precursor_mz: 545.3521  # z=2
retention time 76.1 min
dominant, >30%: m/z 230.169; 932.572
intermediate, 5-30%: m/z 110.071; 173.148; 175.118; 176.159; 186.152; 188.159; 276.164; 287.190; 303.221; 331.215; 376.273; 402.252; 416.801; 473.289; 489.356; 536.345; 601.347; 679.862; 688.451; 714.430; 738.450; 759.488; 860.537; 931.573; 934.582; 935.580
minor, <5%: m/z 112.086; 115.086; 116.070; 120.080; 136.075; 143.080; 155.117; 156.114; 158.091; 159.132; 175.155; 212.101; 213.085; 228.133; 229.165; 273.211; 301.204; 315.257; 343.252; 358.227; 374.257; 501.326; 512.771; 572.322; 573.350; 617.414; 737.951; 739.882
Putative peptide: [+229.1629]-TAAGAIK[+229.1629]
Estimated probability: 95%
PTMs: a TMT 6/10/11-plex tag on the N-terminus and a TMT 6/10/11-plex tag on K7
Formula: C43[13C]8H90N10[15N]2O13
Error: -5.8 ppm
Intensity explained: 52%
Backbone bonds with an ion: 5 of 6
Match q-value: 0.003
Protein match: Amino acid permease/ SLC12A domain-containing protein (Slc12a5, Q3TMR9)
Protein's organism: Mus musculus
Order not fixed by the main ion series: G4-A5
Ions assigned:
| m/z | ion |
|---|---|
| 230.169 | tag ion |
| 303.221 | a1+ |
| 331.215 | b1+ |
| 374.257 | a2+ |
| 376.273 | y1+ |
| 402.252 | b2+ |
| 473.289 | b3+ |
| 489.356 | y2+ |
| 536.345 | precursor-H2O++ |
| 573.350 | a5+ |
| 601.347 | b5+ |
| 617.414 | y4+ |
| 688.451 | y5+ |
| 714.430 | b6+ |
| 759.488 | y6+ |

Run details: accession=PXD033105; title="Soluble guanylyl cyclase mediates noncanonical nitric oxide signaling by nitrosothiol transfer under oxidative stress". Species in the dataset: Mus musculus and Rattus norvegicus. The study asks how soluble guanylyl cyclase (GC1) alpha subunit transfers nitrosothiols to other proteins (transnitrosation) under oxidative stress, including to oxidized thioredoxin 1 and RhoA. Cysteine S-nitrosation targets were identified by TMT-labelled quantitative proteomics with biotin-switch enrichment of modified peptides. The proteins underwent trypsin digestion. The mass spectrometer was Q Exactive HF.